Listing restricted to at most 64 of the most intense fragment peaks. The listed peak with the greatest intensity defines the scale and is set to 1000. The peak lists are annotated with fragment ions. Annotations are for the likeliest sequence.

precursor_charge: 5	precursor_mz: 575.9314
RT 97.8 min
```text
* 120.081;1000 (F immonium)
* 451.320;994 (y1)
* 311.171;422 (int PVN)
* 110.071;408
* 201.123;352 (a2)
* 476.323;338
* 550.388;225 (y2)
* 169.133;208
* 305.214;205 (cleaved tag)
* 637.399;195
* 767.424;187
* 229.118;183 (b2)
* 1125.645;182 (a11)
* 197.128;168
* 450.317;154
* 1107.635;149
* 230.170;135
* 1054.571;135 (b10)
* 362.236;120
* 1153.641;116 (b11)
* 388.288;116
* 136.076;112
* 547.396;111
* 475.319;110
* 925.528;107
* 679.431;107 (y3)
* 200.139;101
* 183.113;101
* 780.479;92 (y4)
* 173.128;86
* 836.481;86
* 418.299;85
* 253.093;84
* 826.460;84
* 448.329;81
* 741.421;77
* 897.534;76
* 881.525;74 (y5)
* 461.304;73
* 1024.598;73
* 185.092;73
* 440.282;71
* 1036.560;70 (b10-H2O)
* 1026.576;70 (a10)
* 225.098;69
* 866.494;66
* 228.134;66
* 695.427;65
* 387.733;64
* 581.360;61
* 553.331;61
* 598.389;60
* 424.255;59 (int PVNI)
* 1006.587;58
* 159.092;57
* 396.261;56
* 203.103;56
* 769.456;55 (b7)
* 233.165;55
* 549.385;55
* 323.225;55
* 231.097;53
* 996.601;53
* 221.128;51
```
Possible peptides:
1) VETGILRPGMVVTFAPVNITTEVK(+304.21) - strong
Modified residues: a TMTpro tag on K24; Observed mass: 2874.621 Da; Order not shown by the fragments: V1-E2, T3-R7, P8-M10, V12-I19

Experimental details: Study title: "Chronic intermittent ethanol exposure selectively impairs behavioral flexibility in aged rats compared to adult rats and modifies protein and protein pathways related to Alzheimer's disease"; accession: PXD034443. The sample was obtained from Rattus norvegicus. Conditions of this sample: material: hippocampus; time: young adult (8 weeks old at start); tmt mix: ethanol gavage and water gavage rats; fraction: 8. The enzyme used for digestion was trypsin. The mass spectrometer used for acquisition was Q Exactive HF.